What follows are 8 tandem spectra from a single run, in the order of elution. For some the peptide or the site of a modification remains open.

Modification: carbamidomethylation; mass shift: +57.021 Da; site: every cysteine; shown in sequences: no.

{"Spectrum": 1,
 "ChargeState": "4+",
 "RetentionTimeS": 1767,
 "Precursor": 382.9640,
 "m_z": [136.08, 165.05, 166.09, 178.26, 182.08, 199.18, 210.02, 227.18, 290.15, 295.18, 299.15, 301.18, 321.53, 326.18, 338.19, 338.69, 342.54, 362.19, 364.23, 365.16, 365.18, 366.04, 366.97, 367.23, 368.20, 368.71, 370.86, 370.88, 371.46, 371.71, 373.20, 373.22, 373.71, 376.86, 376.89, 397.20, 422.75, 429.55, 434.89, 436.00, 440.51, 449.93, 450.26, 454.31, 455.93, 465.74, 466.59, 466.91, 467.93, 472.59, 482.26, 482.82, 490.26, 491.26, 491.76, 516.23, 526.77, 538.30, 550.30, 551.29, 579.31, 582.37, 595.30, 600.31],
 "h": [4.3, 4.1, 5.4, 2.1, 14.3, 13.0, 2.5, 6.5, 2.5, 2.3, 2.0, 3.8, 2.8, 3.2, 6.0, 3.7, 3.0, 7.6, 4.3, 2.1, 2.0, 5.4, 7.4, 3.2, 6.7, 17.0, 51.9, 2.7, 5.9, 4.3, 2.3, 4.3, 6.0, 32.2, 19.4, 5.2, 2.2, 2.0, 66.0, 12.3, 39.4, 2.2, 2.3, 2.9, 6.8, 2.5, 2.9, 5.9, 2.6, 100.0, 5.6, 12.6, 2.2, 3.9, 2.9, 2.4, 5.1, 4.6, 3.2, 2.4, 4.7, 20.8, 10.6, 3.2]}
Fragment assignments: y1+ 182.08; y8++ 526.77; y9++ 595.30; y9+++ 397.20; y10+++ 434.89; y11+++ 472.59; b2+ 227.18; b8+++ 321.53; b11+++ 449.93; a2+ 199.18; int. ILH 364.23; immonium Y 136.08; b11+++ 13C 450.26
Top candidate: IILHLKEDQKEY
How sure: 99%
Chemical formula: C70H113N17O21; Calculated mass: 1527.8297 Da; Cleavages seen: 6 of 11; Observed mass: 1527.827 Da; Cleavage: one end was not made by the enzyme; Order taken from the database: L5-D8, Q9-E11

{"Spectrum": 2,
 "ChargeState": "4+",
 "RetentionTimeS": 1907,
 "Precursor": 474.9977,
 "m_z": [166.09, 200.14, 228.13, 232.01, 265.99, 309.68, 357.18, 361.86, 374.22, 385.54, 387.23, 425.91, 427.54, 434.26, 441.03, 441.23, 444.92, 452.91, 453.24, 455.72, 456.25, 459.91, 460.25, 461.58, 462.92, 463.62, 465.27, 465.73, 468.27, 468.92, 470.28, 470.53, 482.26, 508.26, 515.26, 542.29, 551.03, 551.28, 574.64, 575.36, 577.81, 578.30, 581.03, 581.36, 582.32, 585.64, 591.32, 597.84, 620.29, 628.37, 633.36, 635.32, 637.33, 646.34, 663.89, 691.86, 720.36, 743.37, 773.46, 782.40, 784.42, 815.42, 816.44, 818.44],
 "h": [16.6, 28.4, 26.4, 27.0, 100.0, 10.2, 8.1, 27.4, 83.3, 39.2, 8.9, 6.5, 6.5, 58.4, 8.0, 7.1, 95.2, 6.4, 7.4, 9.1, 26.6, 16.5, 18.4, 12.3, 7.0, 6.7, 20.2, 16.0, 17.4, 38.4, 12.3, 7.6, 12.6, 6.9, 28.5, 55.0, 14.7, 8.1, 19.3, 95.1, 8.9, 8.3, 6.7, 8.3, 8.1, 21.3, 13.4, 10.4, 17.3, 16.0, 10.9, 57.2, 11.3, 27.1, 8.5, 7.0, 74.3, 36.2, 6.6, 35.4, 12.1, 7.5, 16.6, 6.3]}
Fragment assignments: y9++ 542.29; y9+++ 361.86; y10++ 577.81; y10+++ 385.54; y11++ 635.32; y12++ 691.86; y12+++ 461.58; b4+ 515.26; b6+ 743.37
Top candidate: HYTIIDAPGHRDFIKN
How sure: 85%
Chemical formula: C86H129N25O24; Calculated mass: 1895.9642 Da; Cleavages seen: 4 of 15; Observed mass: 1895.962 Da; Cleavage: one end was not made by the enzyme; Order taken from the database: H1-I4, P8-N16

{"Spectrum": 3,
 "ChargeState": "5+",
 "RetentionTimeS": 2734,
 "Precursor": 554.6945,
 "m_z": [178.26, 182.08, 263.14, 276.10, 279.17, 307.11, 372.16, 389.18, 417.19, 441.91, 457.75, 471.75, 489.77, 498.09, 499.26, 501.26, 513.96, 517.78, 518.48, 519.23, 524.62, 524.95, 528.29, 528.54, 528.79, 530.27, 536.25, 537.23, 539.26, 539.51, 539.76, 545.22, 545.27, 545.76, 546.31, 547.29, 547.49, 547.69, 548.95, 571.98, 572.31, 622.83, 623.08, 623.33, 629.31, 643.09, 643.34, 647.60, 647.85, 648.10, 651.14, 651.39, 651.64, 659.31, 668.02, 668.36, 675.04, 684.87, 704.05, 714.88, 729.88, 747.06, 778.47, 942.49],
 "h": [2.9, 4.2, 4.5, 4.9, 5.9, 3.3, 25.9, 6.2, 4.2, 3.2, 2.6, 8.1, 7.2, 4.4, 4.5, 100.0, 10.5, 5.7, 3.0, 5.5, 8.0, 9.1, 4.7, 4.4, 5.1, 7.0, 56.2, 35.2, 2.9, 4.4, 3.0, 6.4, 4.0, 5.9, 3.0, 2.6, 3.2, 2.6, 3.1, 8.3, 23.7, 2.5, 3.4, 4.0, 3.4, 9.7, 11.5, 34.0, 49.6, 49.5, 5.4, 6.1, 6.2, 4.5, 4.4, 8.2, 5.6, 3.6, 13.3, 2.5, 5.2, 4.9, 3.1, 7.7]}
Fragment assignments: y1+ 182.08; y18+++ 675.04; y19+++ 704.05; y20+++ 747.06; b3+ 417.19; b4+ 530.27; b5+ 659.31; b10++ 572.31; b13++ 714.88; y2-H2O+ 263.14; b9-H2O++ 499.26
Top candidate: REMIESGVIKLGDKRGESKCTLVY selected as M+1
How sure: 90%
Chemical formula: C118H202N34O38S2; Calculated mass: 2767.4361 Da; Cleavages seen: 7 of 23; Observed mass: 2768.436 Da (M+1 peak); Order taken from the database: R1-M3, G7-K10, L11-D13, K14-V23

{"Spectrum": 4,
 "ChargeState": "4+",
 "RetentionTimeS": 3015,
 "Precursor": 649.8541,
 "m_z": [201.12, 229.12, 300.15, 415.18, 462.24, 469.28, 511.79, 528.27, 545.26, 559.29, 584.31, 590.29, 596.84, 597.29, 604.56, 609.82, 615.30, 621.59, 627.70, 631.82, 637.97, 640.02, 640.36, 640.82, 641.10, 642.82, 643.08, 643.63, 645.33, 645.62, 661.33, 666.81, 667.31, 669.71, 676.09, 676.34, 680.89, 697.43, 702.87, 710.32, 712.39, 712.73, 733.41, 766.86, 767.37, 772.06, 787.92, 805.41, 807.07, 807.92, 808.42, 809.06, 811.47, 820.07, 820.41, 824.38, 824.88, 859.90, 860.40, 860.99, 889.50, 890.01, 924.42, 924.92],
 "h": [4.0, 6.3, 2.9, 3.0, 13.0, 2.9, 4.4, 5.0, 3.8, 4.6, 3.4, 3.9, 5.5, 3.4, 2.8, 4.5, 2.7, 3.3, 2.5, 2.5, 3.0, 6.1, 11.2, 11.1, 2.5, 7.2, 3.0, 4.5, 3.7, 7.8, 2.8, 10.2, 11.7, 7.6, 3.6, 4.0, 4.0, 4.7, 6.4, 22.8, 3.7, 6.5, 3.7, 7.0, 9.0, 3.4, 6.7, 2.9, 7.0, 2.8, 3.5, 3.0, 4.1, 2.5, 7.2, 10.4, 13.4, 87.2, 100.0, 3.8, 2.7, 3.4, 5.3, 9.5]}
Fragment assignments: y4+ 462.24; y5+ 590.29; y6+ 661.33; y12++ 609.82; y14++ 702.87; y16++ 787.92; b10++ 511.79; b12++ 596.84; b13++ 640.36; b15++ 733.41; b16++ 811.47; b17++ 860.99; b18++ 889.50; b21+++ 669.71; b22+++ 712.39; b14-H2O++ 680.89; b22+++ 13C 712.73; b18++ 13C 890.01
Top candidate: NSGLRPAINVGISVSRVGSAAQPKAM[Oxidation]
How sure: 90%
Chemical formula: C109H190N36O35S; Calculated mass: 2595.3915 Da; Cleavages seen: 11 of 25; Observed mass: 2595.387 Da; Cleavage: one end was not made by the enzyme; Order taken from the database: N1-V10, G11-I12, S19-A20, P23-M26

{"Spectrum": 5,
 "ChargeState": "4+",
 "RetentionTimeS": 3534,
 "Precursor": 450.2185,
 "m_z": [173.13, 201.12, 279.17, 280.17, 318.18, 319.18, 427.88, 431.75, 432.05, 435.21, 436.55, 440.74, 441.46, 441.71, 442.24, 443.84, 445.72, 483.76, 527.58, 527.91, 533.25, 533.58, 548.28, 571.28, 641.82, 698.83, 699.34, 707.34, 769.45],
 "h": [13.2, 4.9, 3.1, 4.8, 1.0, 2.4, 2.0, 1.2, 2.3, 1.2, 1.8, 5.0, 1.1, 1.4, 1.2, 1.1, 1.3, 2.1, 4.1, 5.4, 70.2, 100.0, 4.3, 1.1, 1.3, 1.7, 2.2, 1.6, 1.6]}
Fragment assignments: y8++ 483.76; y9++ 548.28; y10+++ 427.88; y11++ 698.83; y13+++ 533.25; b2+ 201.12; a2+ 173.13; precursor-H2O++++ 445.72; y13+++ 13C 533.58; y11++ 13C 699.34
Top candidate: SISNDWEDHLAVKHF
How sure: 90%
Chemical formula: C81H116N22O25; Calculated mass: 1796.8482 Da; Cleavages seen: 5 of 14; Observed mass: 1796.845 Da; Cleavage: one end was not made by the enzyme; Order taken from the database: S1-I2, S3-N4, D8-F15

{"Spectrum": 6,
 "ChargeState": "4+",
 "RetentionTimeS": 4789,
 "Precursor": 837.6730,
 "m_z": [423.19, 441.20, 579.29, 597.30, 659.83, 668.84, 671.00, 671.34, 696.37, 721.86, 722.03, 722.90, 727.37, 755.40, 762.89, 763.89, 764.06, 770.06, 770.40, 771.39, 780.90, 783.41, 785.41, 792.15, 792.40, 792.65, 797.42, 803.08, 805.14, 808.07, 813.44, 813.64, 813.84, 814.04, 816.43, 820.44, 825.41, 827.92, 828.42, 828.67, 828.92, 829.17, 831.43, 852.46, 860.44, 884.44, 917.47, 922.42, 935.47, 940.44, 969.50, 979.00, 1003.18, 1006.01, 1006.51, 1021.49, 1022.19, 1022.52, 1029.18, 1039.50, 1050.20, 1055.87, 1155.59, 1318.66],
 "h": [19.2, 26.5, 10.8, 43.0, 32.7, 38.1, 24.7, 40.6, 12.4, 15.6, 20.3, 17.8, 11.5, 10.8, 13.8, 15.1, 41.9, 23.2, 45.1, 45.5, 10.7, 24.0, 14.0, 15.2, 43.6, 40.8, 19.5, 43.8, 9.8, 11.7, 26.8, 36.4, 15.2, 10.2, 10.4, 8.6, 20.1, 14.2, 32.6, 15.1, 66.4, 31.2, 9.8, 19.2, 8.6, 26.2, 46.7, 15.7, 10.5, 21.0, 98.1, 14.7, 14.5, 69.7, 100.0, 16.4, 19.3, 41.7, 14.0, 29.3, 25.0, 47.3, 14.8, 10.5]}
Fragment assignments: y4+ 441.20; y5+ 597.30; y6+ 696.37; y7+ 825.41; y8+ 940.44; y9+ 1039.50; y12++ 668.84; y22+++ 860.44; b18++ 1006.01; b18+++ 671.00; b21+++ 770.06; b22+++ 803.08; b24+++ 884.44; b25+++ 917.47; b26+++ 969.50; b27+++ 1003.18; b28+++ 1022.19; b29+++ 1055.87; y4-H2O+ 423.19; y5-H2O+ 579.29; y8-H2O+ 922.42; y9-H2O+ 1021.49; y12-H2O+ 1318.66; y12-H2O++ 659.83; y14-H2O++ 780.90; b18+++ 13C 671.34; b21+++ 13C 770.40; b18++ 13C 1006.51; b28+++ 13C 1022.52
Top candidate: SETGAGKHVPRCIFLDLEPTVVDEVRTGTY selected as M+1
How sure: 90%
Chemical formula: C146H232N40O48S; Calculated mass: 3345.6663 Da; Cleavages seen: 11 of 29; Observed mass: 3346.663 Da (M+1 peak); Order taken from the database: S1-H8, V9-E18, P19-V21

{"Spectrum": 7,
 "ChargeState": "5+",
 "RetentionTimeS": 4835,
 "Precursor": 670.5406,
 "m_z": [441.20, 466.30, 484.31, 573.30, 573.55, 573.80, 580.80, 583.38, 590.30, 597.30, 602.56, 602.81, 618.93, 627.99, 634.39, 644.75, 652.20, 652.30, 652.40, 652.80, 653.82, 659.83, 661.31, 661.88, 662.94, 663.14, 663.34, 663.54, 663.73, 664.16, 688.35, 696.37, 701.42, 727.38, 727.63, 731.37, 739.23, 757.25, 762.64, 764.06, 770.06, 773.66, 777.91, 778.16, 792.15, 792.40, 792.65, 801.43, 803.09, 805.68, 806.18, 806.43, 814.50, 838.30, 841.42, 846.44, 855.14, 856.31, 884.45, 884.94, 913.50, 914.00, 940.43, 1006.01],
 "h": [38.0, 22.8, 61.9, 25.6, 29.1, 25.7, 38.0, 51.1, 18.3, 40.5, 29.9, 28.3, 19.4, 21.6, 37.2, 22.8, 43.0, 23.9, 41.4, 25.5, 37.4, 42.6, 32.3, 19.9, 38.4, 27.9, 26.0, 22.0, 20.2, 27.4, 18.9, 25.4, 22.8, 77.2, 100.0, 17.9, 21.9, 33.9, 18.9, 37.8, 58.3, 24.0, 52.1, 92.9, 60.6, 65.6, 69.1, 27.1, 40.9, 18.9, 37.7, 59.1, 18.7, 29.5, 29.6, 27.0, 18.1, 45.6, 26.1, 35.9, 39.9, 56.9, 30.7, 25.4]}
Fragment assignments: y4+ 441.20; y5+ 597.30; y6+ 696.37; y8+ 940.43; b16++ 884.94; b16+++ 590.30; b17+++ 627.99; b18++ 1006.01; b21+++ 770.06; b22+++ 803.09; b23+++ 841.42; b24+++ 884.45; y12-H2O++ 659.83; b13-H2O++ 688.35
Top candidate: SETGAGKHVPRCIFLDLEPTVVDEVRTGTY selected as M+2
How sure: 90%
Chemical formula: C146H232N40O48S; Calculated mass: 3345.6663 Da; Cleavages seen: 9 of 29; Observed mass: 3347.667 Da (M+2 peak); Order taken from the database: S1-D16, P19-V21, T27-Y30

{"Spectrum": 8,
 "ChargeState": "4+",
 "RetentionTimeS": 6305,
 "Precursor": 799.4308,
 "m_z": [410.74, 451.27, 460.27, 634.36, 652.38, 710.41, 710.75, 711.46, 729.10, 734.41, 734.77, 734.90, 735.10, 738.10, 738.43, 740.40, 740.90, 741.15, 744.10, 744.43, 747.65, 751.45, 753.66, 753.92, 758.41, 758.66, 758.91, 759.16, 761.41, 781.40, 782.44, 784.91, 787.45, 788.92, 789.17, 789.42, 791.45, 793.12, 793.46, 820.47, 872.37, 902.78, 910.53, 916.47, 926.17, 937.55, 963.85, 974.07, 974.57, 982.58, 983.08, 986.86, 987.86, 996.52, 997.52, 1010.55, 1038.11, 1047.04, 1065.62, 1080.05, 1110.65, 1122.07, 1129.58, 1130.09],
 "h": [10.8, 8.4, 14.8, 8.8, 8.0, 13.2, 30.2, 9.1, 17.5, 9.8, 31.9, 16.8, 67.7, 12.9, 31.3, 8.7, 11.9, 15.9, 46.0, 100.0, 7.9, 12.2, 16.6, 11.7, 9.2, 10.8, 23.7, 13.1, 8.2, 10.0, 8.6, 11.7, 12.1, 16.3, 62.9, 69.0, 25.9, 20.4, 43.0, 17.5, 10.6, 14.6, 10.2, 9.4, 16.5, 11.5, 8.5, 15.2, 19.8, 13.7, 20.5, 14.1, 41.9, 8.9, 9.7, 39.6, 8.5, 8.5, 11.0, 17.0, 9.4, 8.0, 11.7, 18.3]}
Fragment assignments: y8+ 872.37; y16++ 916.47; y19++ 1080.05; y20++ 1129.58; b6+ 652.38; b7+ 751.45; b9+ 937.55; b18++ 974.07; b19++ 1038.11; b27+++ 986.86; b28+++ 1010.55; b6-H2O+ 634.36; b7-NH3+ 734.41; b8-H2O+ 820.47; b8-H2O++ 410.74; b9-H2O++ 460.27; b15-NH3++ 787.45; b18++ 13C 974.57; y20++ 13C 1130.09
Top candidate: RVPTPTVSVVDLVVQVEKKTFAEEVNAAF plus a sodium ion in place of a proton (+21.982 Da), site not determined
How sure: 40%
Observed mass: 3193.694 Da

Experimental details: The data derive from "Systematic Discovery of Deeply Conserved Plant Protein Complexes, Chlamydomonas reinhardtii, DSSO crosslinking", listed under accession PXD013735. This one is from Chlamydomonas reinhardtii. The sample: run type: fraction series; strain: UTEX 90; material: whole-cell native extract; treatment: DSSO crosslinking (0.5 mM, 1 hour); extract: size exclusion chromatography fraction of native extract; fraction: SEC fraction 19. For digestion, chymotrypsin was used. The peptide ions were fragmented by CID; the mass spectrometer was Orbitrap Fusion Lumos.